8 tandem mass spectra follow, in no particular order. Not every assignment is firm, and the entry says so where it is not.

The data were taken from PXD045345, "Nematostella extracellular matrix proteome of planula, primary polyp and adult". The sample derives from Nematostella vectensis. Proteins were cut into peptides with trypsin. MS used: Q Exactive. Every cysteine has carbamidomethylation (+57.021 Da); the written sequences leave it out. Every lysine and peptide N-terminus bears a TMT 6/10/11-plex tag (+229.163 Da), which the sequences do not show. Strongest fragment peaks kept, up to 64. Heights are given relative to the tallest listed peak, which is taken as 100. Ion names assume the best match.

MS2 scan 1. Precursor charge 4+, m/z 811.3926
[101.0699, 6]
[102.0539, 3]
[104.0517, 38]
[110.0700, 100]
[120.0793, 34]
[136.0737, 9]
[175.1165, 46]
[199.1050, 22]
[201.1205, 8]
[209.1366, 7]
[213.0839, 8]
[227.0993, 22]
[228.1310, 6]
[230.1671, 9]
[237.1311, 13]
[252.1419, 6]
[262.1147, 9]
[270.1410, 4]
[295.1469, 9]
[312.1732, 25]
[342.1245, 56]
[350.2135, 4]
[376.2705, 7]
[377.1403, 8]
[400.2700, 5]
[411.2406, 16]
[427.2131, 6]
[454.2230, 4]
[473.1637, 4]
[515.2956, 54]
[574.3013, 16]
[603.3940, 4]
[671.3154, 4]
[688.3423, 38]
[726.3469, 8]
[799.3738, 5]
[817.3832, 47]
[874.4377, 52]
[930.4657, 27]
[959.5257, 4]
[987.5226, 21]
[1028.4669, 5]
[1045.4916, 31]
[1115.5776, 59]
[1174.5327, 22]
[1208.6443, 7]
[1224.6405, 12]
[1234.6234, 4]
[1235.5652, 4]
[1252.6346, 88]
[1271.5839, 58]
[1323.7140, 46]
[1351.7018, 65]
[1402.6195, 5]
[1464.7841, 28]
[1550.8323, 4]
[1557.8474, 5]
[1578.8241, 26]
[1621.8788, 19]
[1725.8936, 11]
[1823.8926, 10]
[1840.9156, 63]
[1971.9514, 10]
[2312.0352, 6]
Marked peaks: 175.12 is y1+, 312.17 is y2+, 411.24 is y3+, 574.30 is y4+, 688.34 is y5+, 817.38 is y6+, 930.47 is y7+, 1045.49 is y8+, 1174.53 is y9+, 1271.58 is y10+, 1402.62 is y11+, 400.27 is b2+, 515.30 is b3+, 874.44 is b6+, 987.52 is b7+, 1115.58 is b8+, 1252.63 is b9+, 1351.70 is b10+, 1464.78 is b11+, 1578.82 is b12+, 1725.89 is b13+, 1840.92 is b14+, 1971.95 is b15+, 295.15 is y2-NH3+, 671.32 is y5-NH3+, 799.37 is y6-H2O+, 1028.47 is y8-NH3+, 1234.62 is b9-H2O+, 1823.89 is b14-NH3+, 959.53 is a7+, 1224.64 is a9+, 1323.71 is a10+, 1550.83 is a12+, 199.11 is PE-CO internal, 209.14 is HV-CO internal, 213.08 is PD internal, 227.10 is PE internal, 228.13 is IN internal, 237.13 is HV internal, 262.11 is NF internal, 342.12 is PED internal, 350.21 is HVI internal, 377.14 is NFD internal, 454.22 is PDIQ internal, 473.16 is DMPE internal, 101.07 is imm Q, 102.05 is imm E, 104.05 is imm M, 110.07 is imm H, 120.08 is imm F, 136.07 is imm Y, 230.17 is whole tag
Putative IDs: {"GLDFPDIQHVINFDMPEDIENYVHR": "good, 90%"}
Precursor error: -9.0 ppm
Explained intensity: 94%
Protein match: RNA helicase (NEMVEDRAFT_v1g158506, A7RGX3)
Order not fixed by the main ion series: G1-L2, F4-D6

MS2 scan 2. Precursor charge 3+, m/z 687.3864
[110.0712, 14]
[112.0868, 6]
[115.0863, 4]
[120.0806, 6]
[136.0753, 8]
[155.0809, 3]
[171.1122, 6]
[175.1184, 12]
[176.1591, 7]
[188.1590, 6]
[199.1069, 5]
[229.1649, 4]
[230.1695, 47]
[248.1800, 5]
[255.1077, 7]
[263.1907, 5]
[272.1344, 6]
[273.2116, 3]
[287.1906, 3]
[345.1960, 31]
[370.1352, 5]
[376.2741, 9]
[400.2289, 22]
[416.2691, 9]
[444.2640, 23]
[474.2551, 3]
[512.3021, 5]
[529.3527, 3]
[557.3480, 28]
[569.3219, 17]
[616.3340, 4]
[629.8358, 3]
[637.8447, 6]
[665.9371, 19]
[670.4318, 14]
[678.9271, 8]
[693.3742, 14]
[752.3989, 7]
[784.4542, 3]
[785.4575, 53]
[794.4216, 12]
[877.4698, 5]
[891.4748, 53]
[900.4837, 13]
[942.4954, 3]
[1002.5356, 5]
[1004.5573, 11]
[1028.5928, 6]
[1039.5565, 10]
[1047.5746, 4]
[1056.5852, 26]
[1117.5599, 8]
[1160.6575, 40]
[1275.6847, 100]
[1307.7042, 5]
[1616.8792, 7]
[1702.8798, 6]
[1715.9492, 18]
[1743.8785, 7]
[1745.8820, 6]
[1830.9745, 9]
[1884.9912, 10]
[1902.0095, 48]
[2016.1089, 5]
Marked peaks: 376.27 is y1+, 693.37 is y4+, 794.42 is y5+, 891.47 is y6+, 1004.56 is y7+, 1160.66 is y8+, 1275.68 is y9+, 752.40 is y11++, 1616.88 is y12+, 1715.95 is y13+, 345.20 is b1+, 444.26 is b2+, 557.35 is b3+, 670.43 is b4+, 785.46 is b5+, 900.48 is b6+, 1056.59 is b7+, 512.30 is y3-H2O+, 629.84 is y9-NH3++, 1039.56 is b7-NH3+, 416.27 is a2+, 529.35 is a3+, 1028.59 is a7+, 171.11 is PT-CO internal, 199.11 is PT internal, 272.13 is DR internal, 112.09 is imm R-NH3, 136.08 is imm Y, 230.17 is whole tag
Putative IDs: {"DVIIDDRLPTYN(-nh3)GK": "tentative, 60%"}

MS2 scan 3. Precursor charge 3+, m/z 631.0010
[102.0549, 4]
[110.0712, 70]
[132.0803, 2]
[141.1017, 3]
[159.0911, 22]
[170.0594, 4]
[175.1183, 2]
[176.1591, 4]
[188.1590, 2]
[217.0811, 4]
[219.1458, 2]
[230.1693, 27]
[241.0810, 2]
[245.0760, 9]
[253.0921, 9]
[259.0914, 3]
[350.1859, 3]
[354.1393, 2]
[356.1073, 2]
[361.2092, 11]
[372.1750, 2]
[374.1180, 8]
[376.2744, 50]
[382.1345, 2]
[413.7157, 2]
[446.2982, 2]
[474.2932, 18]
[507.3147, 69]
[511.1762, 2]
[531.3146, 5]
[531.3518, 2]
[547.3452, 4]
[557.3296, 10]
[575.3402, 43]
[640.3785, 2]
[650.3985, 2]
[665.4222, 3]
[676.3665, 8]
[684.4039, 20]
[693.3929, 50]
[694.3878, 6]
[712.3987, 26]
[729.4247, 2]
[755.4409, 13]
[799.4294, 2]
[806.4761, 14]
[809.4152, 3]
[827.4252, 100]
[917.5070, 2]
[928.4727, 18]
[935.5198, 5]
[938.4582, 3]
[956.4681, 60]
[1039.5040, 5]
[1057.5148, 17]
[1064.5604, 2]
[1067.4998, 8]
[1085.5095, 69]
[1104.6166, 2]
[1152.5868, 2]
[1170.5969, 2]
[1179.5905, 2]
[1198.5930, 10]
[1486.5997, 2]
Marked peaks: 376.27 is y1+, 507.31 is y2+, 693.39 is y3+, 806.48 is y4+, 935.52 is y5+, 1064.56 is y6+, 1179.59 is y7+, 361.21 is b1+, 474.29 is b2+, 575.34 is b3+, 712.40 is b4+, 827.43 is b5+, 956.47 is b6+, 1085.51 is b7+, 1198.59 is b8+, 676.37 is y3-NH3+, 917.51 is y5-H2O+, 557.33 is b3-H2O+, 694.39 is b4-H2O+, 809.42 is b5-H2O+, 938.46 is b6-H2O+, 1067.50 is b7-H2O+, 446.30 is a2+, 547.35 is a3+, 684.40 is a4+, 799.43 is a5+, 928.47 is a6+, 1057.51 is a7+, 1170.60 is a8+, 217.08 is DE-CO internal, 241.08 is EE-H2O internal, 245.08 is DE internal, 253.09 is HD internal, 259.09 is EE internal, 354.14 is THD internal, 356.11 is DEE-H2O internal, 372.18 is EEL internal, 374.12 is DEE internal, 382.13 is HDE internal, 511.18 is HDEE internal, 102.05 is imm E, 110.07 is imm H, 159.09 is imm W, 230.17 is whole tag
Putative IDs: {"MLTHDEELWMK": "firm, 99%"}
Precursor error: +1.4 ppm
Explained intensity: 93%
Order not fixed by the main ion series: none

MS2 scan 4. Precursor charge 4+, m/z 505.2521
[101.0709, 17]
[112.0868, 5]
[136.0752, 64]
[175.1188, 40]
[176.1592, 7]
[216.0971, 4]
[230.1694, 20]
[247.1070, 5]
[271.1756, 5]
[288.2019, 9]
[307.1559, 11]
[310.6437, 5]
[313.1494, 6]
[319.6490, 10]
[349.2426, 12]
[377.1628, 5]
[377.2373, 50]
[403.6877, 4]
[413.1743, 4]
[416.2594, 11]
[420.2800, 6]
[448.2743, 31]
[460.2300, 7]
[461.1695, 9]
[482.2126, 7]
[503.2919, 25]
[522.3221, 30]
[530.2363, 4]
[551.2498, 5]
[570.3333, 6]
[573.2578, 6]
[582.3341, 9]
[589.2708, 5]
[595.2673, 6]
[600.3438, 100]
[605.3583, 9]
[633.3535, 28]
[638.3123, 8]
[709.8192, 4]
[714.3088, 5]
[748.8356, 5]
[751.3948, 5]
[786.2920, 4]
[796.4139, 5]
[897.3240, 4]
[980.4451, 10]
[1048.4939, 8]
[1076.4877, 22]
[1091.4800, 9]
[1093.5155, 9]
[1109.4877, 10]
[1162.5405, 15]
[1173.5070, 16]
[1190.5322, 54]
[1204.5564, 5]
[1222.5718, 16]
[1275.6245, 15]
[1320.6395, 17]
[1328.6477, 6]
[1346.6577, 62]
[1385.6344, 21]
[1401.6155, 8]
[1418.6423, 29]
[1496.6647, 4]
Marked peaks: 175.12 is y1+, 288.20 is y2+, 416.26 is y3+, 503.29 is y4+, 600.34 is y5+, 1109.49 is y9+, 1222.57 is y10+, 1385.63 is y11+, 377.24 is b1+, 448.27 is b2+, 633.35 is b4+, 796.41 is b5+, 1076.49 is b7+, 1190.53 is b8+, 1418.64 is b10+, 271.18 is y2-NH3+, 582.33 is y5-H2O+, 1091.48 is y9-H2O+, 1204.56 is y10-H2O+, 1496.66 is y12-NH3+, 748.84 is y12-NH3++, 1173.51 is b8-NH3+, 1401.62 is b10-NH3+, 349.24 is a1+, 420.28 is a2+, 605.36 is a4+, 1048.49 is a7+, 1162.54 is a8+, 216.10 is SQ internal, 313.15 is PSQ internal, 101.07 is imm Q, 112.09 is imm R-NH3, 136.08 is imm Y, 230.17 is whole tag
Putative IDs: {"FAGQYLENLDPSQLR with a calcium ion in place of two protons (+37.947 Da); the site is not settled": "good, 90%"}
Protein match: Tudor domain-containing protein (NEMVEDRAFT_v1g246510, A7SP53)

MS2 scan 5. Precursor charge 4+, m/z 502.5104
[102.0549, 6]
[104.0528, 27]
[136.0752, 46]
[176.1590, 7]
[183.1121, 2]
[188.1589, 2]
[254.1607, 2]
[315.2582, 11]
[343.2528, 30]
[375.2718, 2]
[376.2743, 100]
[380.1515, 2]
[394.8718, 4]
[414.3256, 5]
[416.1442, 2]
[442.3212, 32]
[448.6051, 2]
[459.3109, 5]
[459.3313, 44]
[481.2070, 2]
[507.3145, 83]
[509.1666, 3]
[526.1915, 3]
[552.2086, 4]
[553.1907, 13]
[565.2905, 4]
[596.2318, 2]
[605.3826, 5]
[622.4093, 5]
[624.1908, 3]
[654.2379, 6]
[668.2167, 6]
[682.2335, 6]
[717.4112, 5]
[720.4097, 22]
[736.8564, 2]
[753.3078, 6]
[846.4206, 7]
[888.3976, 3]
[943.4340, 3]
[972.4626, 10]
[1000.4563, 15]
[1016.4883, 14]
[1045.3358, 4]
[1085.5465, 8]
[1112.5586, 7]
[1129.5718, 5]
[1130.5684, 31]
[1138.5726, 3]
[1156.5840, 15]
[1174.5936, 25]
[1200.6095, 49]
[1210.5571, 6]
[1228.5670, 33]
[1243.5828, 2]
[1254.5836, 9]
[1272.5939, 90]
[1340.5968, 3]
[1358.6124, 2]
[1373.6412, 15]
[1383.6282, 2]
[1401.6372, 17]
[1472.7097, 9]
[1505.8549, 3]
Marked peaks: 376.27 is y1+, 507.31 is y2+, 254.16 is y2++, 888.40 is y5+, 343.25 is b1+, 442.32 is b2+, 605.38 is b3+, 720.41 is b4+, 1272.59 is b9+, 1401.64 is b10+, 717.41 is y4-H2O+, 1254.58 is b9-H2O+, 1383.63 is b10-H2O+, 315.26 is a1+, 414.33 is a2+, 1373.64 is a10+, 102.05 is imm E, 104.05 is imm M, 136.08 is imm Y
Putative IDs: {"IVYDANTIDEVMK and a calcium ion in place of two protons (+37.947 Da), position not fixed by the fragments": "good, 90%"}
Protein match: Tudor domain-containing protein (NEMVEDRAFT_v1g246510, A7SP53)

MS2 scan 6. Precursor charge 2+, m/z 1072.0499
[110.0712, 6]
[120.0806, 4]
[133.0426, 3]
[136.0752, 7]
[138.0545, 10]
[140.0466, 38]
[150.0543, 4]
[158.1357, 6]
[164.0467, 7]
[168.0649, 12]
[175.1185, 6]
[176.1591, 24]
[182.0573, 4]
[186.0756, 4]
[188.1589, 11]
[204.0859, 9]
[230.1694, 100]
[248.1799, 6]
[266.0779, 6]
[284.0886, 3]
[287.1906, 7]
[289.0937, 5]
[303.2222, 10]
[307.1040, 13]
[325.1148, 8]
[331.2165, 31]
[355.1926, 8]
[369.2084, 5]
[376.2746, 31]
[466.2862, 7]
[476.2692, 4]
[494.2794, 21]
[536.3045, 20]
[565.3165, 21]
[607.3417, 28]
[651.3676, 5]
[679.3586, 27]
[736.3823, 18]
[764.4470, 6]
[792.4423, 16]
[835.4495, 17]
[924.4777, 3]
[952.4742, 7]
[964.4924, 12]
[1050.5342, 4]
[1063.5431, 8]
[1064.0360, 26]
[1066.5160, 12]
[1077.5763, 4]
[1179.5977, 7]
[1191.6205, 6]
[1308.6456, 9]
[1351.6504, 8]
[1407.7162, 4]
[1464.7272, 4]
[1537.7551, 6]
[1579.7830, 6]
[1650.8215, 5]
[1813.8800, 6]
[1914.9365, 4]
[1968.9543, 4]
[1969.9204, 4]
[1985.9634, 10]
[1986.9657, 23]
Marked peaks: 376.27 is y1+, 536.30 is y2+, 607.34 is y3+, 736.38 is y4+, 835.45 is y5+, 964.49 is y6+, 1077.58 is y7+, 1191.62 is y8+, 1351.65 is y9+, 1464.73 is y10+, 331.22 is b1+, 494.28 is b2+, 565.32 is b3+, 679.36 is b4+, 792.44 is b5+, 952.47 is b6+, 1066.52 is b7+, 1179.60 is b8+, 1308.65 is b9+, 1407.72 is b10+, 476.27 is b2-H2O+, 303.22 is a1+, 466.29 is a2+, 651.37 is a4+, 764.45 is a5+, 924.48 is a6+, 133.04 is imm C(cam), 136.08 is imm Y, 230.17 is whole tag
Putative IDs: {"TYANLCNLEVEACK": "firm, 99%"}
Precursor error: -0.1 ppm
Explained intensity: 59%
Protein match: Kazal-like domain-containing protein (NEMVEDRAFT_v1g113651, A7SCV8)
Order not fixed by the main ion series: none

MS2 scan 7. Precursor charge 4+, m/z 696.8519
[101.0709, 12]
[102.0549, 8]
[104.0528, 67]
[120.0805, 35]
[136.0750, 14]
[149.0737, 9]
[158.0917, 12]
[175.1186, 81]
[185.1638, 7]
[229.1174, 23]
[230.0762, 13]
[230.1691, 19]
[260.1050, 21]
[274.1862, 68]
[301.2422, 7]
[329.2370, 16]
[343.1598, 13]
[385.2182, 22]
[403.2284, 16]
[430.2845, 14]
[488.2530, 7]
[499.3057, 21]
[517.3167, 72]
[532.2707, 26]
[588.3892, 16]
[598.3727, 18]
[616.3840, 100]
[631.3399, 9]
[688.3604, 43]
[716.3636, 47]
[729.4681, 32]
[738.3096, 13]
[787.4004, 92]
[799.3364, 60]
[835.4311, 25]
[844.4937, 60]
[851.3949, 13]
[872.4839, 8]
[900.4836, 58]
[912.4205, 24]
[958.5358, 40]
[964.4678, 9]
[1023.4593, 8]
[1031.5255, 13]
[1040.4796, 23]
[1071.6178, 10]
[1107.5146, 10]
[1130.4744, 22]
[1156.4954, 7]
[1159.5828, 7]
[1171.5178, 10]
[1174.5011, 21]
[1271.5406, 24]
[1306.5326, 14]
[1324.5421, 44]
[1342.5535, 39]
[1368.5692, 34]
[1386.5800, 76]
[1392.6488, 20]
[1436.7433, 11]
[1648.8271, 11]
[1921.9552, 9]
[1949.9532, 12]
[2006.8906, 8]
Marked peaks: 175.12 is y1+, 274.19 is y2+, 403.23 is y3+, 532.27 is y4+, 631.34 is y5+, 688.36 is y6+, 835.43 is y7+, 964.47 is y8+, 329.24 is b1+, 430.28 is b2+, 517.32 is b3+, 616.38 is b4+, 729.47 is b5+, 844.49 is b6+, 958.54 is b7+, 1071.62 is b8+, 1436.74 is b11+, 1648.83 is b13+, 1949.95 is b16+, 158.09 is y1-NH3+, 385.22 is y3-H2O+, 499.31 is b3-H2O+, 598.37 is b4-H2O+, 301.24 is a1+, 588.39 is a4+, 1921.96 is a16+, 229.12 is LD internal, 230.08 is DN internal, 343.16 is LDN internal, 102.05 is imm E, 120.08 is imm F, 230.17 is whole tag
Putative IDs: {"VTSVLDNLIVDPDTAEFGVEEVR and a calcium ion in place of two protons (+37.947 Da), position not fixed by the fragments": "good, 90%"}
Protein match: DZF domain-containing protein (NEMVEDRAFT_v1g123730, A7SMG3)

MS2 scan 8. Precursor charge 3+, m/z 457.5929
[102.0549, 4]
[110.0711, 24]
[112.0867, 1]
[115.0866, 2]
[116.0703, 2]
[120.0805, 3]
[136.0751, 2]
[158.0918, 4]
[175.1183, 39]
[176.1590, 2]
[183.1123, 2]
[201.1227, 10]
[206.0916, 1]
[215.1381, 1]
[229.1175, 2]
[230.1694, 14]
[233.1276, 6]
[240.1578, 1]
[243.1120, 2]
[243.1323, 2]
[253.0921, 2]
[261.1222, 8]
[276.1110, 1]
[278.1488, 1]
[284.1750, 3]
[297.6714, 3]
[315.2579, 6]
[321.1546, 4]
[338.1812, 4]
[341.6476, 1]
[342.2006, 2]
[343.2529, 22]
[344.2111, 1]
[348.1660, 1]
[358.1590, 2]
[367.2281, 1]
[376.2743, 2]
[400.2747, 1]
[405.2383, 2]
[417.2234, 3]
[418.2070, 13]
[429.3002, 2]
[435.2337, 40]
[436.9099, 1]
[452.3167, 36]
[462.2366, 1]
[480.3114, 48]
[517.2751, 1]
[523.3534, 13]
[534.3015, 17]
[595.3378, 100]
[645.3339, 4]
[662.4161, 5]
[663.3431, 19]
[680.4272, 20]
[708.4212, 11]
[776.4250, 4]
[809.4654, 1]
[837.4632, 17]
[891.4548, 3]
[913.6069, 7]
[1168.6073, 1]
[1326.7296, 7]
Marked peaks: none
Putative IDs: unassigned